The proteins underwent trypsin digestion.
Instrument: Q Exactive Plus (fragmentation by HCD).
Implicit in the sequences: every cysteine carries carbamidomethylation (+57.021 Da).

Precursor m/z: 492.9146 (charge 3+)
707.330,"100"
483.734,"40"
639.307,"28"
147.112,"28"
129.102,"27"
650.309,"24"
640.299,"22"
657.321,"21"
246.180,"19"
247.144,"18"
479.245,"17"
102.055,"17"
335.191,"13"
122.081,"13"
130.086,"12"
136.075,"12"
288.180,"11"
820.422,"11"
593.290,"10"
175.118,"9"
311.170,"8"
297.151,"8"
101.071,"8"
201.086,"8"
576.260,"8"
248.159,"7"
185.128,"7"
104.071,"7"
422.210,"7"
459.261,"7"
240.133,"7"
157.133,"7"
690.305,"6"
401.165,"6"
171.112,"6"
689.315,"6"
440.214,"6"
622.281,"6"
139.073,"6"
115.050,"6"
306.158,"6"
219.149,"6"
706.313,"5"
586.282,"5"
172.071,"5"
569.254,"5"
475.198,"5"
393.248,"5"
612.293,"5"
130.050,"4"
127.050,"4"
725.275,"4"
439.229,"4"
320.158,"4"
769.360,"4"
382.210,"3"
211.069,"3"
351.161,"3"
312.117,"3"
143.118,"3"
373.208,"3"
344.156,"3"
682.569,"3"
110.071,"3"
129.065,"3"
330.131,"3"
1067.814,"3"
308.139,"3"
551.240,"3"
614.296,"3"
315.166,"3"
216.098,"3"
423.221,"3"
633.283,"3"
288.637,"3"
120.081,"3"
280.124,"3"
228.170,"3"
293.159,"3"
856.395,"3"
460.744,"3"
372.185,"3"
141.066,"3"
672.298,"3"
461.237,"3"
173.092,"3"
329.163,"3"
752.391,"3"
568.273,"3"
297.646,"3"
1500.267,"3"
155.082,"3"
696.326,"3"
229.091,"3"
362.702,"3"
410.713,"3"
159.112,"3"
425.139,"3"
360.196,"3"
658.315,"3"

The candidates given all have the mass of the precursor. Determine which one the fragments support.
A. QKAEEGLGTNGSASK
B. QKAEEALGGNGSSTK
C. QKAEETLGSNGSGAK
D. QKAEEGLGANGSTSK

Chosen: B (QKAEEALGGNGSSTK). Per candidate, the matched b and y ions number 2 for A, 13 for B, 2 for C and 6 for D.

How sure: 99%
Assigned peaks:
y8	707.33
b6-H2O	639.31
y1	147.11
y1-H2O	129.10
y7	650.31
b6-NH3	640.30
b6	657.32
y5	479.25
E immonium	102.06
y3	335.19
y1-NH3	130.09
y9	820.42
y6	593.29
b3-NH3	311.17
y6^2+	297.15
a1	101.07
int AE	201.09
y6-NH3	576.26
y2	248.16
int AL	185.13
b2-NH3	240.13
int AL-CO	157.13
y8-NH3	690.31
int AEEA	401.17
int LG	171.11
y8-H2O	689.32
b4-NH3	440.21
int GG	115.05
b5	586.28
int GN	172.07
b5-NH3	569.25
b4-H2O	439.23
b6-H2O^2+	320.16
int AEE-H2O	312.12
int LG-CO	143.12
int AEE	330.13
y7-NH3	633.28
y6-NH3^2+	288.64
b2-H2O^2+	120.08
y5-H2O	461.24
int AE-CO	173.09
b6^2+	329.16
b7-H2O	752.39
b5-H2O	568.27
int GGN	229.09
y9^2+	410.71